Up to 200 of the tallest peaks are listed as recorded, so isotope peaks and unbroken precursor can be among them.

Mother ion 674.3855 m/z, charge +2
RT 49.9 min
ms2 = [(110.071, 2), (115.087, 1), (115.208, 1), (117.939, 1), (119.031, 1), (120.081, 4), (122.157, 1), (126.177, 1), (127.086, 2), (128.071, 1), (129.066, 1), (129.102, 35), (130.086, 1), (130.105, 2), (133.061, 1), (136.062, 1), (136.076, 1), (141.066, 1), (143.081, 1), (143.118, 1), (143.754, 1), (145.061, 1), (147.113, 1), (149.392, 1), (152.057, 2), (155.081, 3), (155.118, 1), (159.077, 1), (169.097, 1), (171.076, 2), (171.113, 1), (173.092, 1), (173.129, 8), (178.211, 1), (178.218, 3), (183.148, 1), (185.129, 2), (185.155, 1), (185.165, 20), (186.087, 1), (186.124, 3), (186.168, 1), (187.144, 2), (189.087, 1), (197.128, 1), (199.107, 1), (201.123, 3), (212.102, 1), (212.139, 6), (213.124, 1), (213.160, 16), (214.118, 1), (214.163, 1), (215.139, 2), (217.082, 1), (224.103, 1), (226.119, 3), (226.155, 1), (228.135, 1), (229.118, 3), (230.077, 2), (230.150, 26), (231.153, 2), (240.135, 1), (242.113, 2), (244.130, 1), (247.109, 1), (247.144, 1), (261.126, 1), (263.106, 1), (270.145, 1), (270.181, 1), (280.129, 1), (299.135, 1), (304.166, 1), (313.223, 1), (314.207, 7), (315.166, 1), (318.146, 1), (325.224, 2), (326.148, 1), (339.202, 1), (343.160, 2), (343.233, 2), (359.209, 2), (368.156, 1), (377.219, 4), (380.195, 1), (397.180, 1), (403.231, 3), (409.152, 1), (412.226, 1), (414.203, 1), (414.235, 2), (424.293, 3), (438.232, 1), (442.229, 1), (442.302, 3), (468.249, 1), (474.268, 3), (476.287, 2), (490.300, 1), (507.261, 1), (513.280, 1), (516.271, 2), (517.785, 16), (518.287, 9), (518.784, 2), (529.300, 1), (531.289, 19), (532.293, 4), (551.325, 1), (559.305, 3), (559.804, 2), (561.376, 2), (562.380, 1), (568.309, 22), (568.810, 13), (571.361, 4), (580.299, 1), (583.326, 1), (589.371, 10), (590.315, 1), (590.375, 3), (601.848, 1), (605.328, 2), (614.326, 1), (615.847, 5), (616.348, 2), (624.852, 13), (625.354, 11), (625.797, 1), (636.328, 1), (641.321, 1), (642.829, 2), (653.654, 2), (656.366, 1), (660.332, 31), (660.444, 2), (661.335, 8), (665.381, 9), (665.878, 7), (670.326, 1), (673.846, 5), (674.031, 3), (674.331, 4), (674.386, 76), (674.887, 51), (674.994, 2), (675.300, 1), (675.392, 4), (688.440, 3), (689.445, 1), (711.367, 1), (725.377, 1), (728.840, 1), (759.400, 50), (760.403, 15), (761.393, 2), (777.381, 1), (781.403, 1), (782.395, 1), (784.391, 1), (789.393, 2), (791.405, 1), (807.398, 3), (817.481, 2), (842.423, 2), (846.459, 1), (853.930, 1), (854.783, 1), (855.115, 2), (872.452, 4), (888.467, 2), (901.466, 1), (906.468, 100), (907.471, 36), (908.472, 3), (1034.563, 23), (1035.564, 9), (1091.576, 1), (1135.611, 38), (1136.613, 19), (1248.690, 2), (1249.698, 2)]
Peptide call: VLTKFVEGAREV
Estimated confidence: near certain, 99%
PTMs: none
Formula: C61H102N16O18
Calculated monoisotopic mass: 1346.7558 Da
Mass error: +0.5 ppm
Share of listed intensity explained: 79%
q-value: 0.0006
Source protein: Carbamoyl-phosphate synthase [ammonia], mitochondrial (CPS1, P31327)
Protein positions: 1165-1176
Measured neutral mass: 1346.756 Da
Residues the ladder does not order: none
Fragment assignments: 906.468 y8, 674.386 parent++, 674.887 parent++ 13C, 759.400 y7, 1135.611 y10, 907.471 y8 13C, 660.332 y6, 230.150 int TK, 1034.563 y9, 568.309 y10++, 185.165 a2, 531.289 y5, 1136.613 y10 13C, 213.160 b2, 517.785 y9++, 760.403 y7 13C, 624.852 y11++, 568.810 y10++ 13C, 625.354 y11++ 13C, 589.371 b5, 665.381 parent-H2O++, 518.287 y9++ 13C, 1035.564 y9 13C, 661.335 y6 13C, 665.878 parent-H2O++ 13C, 314.207 b3, 212.139 int TK-H2O, 615.847 b11++, 571.361 b5-H2O, 120.081 imm F, 532.293 y5 13C, 675.392 parent++ 13C2, 377.219 int TKF, 688.440 b6, 229.118 y2-H2O, 908.472 y8 13C2, 424.293 b4-H2O, 442.302 b4, 403.231 y3, 559.305 y10-H2O++, 474.268 y4, 590.375 b5 13C, 559.804 y10-H2O++ 13C, 817.481 b7, 215.139 int LT, 616.348 b11++ 13C, 231.153 int TK 13C, 359.209 int TKF-H2O, 1248.690 y11, 476.287 int TKFV, 343.233 int LTK, 561.376 a5, 325.224 int LTK-H2O, 1249.698 y11 13C, 518.784 y9++ 13C2, 187.144 int LT-CO, 660.444 a6, 689.445 b6 13C, 186.168 a2 13C, 214.163 b2 13C, 513.280 y5-H2O, 551.325 b10++, 490.300 int LTKF, 562.380 a5 13C, 197.128 int LT-H2O, 247.144 int FV, 129.066 int GA

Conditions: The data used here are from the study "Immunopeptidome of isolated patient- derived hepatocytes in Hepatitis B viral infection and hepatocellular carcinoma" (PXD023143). This one is from Homo sapiens. Recorded for this sample: extract: HLA-I bound peptides (immunoprecipitation). Undigested sample; no protease applied. Spectra from Orbitrap Fusion Lumos, fragmentation method HCD.